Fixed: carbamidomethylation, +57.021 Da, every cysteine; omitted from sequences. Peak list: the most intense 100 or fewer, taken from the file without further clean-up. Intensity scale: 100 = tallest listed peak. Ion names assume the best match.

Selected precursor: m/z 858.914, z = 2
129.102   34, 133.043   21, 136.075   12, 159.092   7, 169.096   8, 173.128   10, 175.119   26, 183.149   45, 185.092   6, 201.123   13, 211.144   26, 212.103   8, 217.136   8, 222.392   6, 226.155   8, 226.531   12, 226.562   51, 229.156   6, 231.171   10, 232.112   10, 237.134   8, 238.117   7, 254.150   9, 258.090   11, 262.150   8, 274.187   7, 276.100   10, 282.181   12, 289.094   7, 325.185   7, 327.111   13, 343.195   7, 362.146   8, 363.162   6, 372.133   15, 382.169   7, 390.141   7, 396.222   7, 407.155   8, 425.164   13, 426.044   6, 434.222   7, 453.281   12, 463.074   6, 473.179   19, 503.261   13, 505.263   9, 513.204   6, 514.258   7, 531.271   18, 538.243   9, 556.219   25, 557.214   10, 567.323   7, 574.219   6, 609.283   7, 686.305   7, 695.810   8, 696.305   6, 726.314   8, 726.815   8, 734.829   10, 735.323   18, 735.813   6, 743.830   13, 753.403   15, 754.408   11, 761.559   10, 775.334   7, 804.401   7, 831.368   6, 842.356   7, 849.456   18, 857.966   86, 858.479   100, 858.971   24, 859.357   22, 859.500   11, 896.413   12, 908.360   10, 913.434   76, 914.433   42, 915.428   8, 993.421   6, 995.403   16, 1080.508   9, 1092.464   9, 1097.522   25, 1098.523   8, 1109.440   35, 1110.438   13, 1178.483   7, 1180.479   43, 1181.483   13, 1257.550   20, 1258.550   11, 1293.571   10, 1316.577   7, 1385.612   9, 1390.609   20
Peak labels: 133.043 is imm C(cam), 159.092 is imm W, 226.155 is b2, 231.171 is y2, 325.185 is int. PGAV, 372.133 is int. CQT-H2O, 390.141 is int. CQT, 453.281 is b5, 473.179 is int. PSCQ, 567.323 is b6, 734.829 is b13-H2O++, 735.323 is b13-NH3++, 743.830 is b13++, 753.403 is b7, 754.408 is b7 iso1, 804.401 is y7, 896.413 is b8-NH3, 913.434 is b8, 914.433 is b8 iso1, 915.428 is b8 iso2, 1097.522 is b10, 1098.523 is b10 iso1, 1257.550 is b11, 1258.550 is b11 iso1, 1385.612 is b12
Candidate sequences:
1) KPGAVNWCPSCQTVL [high]
Molecular formula: C74H117N21O22S2
Theoretical neutral mass: 1715.8123 Da
Explained intensity: 27%
Cleavages seen: 9 of 14
Species: Fervidobacterium pennivorans
Neutral mass: 1715.813 Da
Residues the ladder does not order: K1-P2, G3-V5, P9-S10, V14-L15

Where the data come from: In terms of species, the sample is from Fervidobacterium pennivorans DSM 9078. The sample: strain: DSM 9078; genome: CP003260. The digestion used trypsin. Acquired on Orbitrap Exploris 480.